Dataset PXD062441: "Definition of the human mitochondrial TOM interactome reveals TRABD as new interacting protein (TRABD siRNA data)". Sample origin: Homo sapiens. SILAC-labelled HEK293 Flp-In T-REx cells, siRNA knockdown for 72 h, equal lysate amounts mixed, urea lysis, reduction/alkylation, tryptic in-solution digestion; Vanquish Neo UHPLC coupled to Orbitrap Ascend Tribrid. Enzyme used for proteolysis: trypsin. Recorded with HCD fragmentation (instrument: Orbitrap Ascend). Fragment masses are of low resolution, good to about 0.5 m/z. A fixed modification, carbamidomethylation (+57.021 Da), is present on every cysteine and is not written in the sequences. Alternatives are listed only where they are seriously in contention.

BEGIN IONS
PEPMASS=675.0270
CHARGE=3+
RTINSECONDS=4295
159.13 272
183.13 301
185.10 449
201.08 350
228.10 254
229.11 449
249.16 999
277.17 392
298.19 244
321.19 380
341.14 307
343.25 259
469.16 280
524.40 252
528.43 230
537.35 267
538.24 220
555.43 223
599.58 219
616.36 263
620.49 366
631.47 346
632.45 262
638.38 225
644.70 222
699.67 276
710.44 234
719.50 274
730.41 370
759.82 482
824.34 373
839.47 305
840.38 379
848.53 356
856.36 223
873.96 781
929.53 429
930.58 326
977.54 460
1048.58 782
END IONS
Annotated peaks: 185.10 y1 +R[Label:13C(6)15N(4)], 321.19 y2 +K[Label:13C(6)15N(2)], 620.49 y5 +LAD, 719.50 y6 +V, 848.53 y7 +E, 977.54 y8 +E, 1048.58 y9 +A, 710.44 y12++ +EEL, 759.82 y13++ +V, 824.34 y14++ +E, 873.96 y15++ +V, 277.17 b2 +YL, 249.16 a2
ID: YLVEVEELAEEVLADK[Label:13C(6)15N(2)]R[Label:13C(6)15N(4)] (almost certain, 99%)
Chemical formula: C77[13C]12H145N15[15N]6O31; Precursor error: -2.4 ppm; Bonds covered: 11 of 16; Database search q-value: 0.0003; Source protein: p53 and DNA damage-regulated protein 1 (PDRG1, Q9NUG6); Organism: Homo sapiens